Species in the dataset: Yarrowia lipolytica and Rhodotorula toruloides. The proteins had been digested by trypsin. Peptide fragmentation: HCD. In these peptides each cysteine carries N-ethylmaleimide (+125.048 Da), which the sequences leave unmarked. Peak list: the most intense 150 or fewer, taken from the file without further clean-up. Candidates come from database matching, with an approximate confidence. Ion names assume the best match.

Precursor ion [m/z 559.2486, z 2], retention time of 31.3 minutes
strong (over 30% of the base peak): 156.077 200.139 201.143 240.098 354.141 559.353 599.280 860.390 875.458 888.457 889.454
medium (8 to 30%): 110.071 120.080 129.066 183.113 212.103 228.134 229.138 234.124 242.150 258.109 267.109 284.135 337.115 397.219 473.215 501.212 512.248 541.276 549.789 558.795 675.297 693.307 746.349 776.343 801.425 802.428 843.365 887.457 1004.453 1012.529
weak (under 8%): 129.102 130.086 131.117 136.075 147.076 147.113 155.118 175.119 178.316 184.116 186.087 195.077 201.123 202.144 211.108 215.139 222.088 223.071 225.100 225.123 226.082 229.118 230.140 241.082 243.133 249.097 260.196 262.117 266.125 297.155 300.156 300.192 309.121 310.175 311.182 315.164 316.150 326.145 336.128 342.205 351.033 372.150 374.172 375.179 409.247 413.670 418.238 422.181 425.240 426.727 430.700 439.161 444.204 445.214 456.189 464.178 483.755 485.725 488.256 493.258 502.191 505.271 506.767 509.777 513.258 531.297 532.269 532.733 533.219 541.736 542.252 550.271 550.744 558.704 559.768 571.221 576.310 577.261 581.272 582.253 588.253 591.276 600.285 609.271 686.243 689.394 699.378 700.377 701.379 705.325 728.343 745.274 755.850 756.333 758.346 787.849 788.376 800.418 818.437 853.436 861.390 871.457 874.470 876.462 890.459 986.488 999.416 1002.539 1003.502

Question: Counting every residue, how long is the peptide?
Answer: It contains 9 residues.

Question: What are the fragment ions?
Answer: {"156.077": "y1", "284.135": "y2", "397.219": "y3", "512.248": "y4", "599.280": "y5", "746.349": "y6", "860.390": "y7", "430.700": "y7++", "258.109": "b2", "372.150": "b3", "266.125": "y2-H2O", "267.109": "y2-NH3", "581.272": "y5-H2O", "582.253": "y5-NH3", "728.343": "y6-H2O", "843.365": "y7-NH3", "422.181": "y7-NH3++", "485.725": "y8-H2O++", "240.098": "b2-H2O", "241.082": "b2-NH3", "354.141": "b3-H2O", "501.212": "b4-H2O", "502.191": "b4-NH3", "550.744": "prec-NH3++", "201.123": "internal-DL-CO", "229.118": "internal-DL", "234.124": "internal-NF-CO", "242.150": "internal-LQ", "262.117": "internal-NF", "316.150": "internal-SDL", "464.178": "internal-NFSD", "110.071": "Imm-H", "120.080": "Imm-F", "600.285": "y5 13C", "861.390": "y7 13C"}

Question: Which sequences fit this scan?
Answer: EQNFSDLQH (99%)

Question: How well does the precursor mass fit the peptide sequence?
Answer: Using the theoretical m/z of 559.2491, one obtains an error of -0.9 ppm.

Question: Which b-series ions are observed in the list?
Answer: b2 and b3.

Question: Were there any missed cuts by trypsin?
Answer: It has none.